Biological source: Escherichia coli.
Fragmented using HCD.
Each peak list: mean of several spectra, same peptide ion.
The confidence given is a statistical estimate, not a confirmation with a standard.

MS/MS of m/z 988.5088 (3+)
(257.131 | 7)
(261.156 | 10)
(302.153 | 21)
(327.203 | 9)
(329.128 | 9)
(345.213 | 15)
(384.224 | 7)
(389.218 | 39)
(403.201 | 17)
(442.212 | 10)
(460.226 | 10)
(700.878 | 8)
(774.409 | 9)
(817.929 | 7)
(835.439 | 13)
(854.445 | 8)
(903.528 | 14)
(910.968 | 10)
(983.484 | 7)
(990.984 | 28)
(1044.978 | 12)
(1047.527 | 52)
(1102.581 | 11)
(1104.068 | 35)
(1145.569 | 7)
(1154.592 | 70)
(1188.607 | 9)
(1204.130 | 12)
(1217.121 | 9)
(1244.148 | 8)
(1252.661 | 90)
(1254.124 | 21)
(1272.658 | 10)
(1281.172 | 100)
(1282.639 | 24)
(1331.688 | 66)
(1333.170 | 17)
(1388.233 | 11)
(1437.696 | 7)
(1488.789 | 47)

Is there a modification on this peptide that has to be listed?
Yes, the peptide has carbamidomethylation on C11.

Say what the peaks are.
302.153 is b_3, 403.201 is b_4, 442.212 is b_5-18, 460.226 is b_5, 700.878 is y_12(2+), 774.409 is y_13(2+), 817.929 is y_14(2+), 903.528 is y_8, 910.968 is y_15(2+), 990.984 is y_16(2+), 1047.527 is y_17(2+), 1104.068 is y_18(2+), 1154.592 is y_19(2+), 1204.130 is y_20(2+), 1244.148 is y_21-17(2+), 1252.661 is y_21(2+), 1272.658 is y_22-17(2+), 1281.172 is y_22(2+), 1331.688 is y_23(2+), 1388.233 is y_24(2+)

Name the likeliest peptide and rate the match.
GMLTGPVTILC[Carbamidomethyl]WSFPREDVSRETIAK
Probability: 99%
Lower-ranked matches: none close

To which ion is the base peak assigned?
mz=1281.172; ion=y_22(2+); description=the last 22 residues (GPVTILCWSFPREDVSRETIAK), charge 2+